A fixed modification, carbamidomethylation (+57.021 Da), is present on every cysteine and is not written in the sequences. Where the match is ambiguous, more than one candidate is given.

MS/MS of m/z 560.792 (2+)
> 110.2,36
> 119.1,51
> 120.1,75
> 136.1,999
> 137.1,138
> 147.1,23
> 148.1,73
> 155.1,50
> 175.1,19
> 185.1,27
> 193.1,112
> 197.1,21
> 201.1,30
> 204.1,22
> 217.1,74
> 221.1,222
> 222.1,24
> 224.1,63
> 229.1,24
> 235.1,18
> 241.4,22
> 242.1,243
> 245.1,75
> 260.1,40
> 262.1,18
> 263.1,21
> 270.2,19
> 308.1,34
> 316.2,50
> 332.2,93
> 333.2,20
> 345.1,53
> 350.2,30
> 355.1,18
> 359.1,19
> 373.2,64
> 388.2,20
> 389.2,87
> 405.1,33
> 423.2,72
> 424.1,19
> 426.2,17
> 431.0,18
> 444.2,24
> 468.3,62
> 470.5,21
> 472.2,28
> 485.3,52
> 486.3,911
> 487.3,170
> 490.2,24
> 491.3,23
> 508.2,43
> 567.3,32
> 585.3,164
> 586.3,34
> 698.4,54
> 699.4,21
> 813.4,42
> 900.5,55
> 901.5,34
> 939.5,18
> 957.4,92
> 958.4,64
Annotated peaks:
ion	m/z
y4	486.3
y2	242.1
b2	221.1
y4+i	487.3
y5	585.3
a2	193.1
y9	957.4
y3	389.2
F immonium	120.1
b4	423.2
y9+i	958.4
y2-H2O	224.1
y4-H2O	468.3
y8	900.5
y6	698.4
y1	155.1
a5	508.2
y7	813.4
y8+i	901.5
b3	308.1
y5+i	586.3
b4-H2O	405.1
y5-H2O	567.3
y6+i	699.4
b4+i	424.1
y9-H2O	939.5
Sequence: YGSDIVPFSK[Label:13C(6)15N(2)]
P(correct): 0.99
Alternatives: none
Mods: a heavy SILAC label on K10
Molecular formula: C46[13C]6H77N9[15N]2O16
Intensity explained: 54%
From protein: X-ray repair cross-complementing protein 5 (XRCC5, P13010)
Position in protein: 316-325
Residues the ladder does not order: none

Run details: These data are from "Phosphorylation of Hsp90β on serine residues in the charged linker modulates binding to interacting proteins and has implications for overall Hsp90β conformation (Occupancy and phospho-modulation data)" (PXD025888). organism=Homo sapiens. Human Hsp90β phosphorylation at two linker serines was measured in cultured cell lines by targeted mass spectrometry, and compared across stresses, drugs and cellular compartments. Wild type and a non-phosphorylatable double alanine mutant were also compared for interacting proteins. The instrument was Orbitrap Fusion. MS2 resolution: low (0.5 m/z tolerance).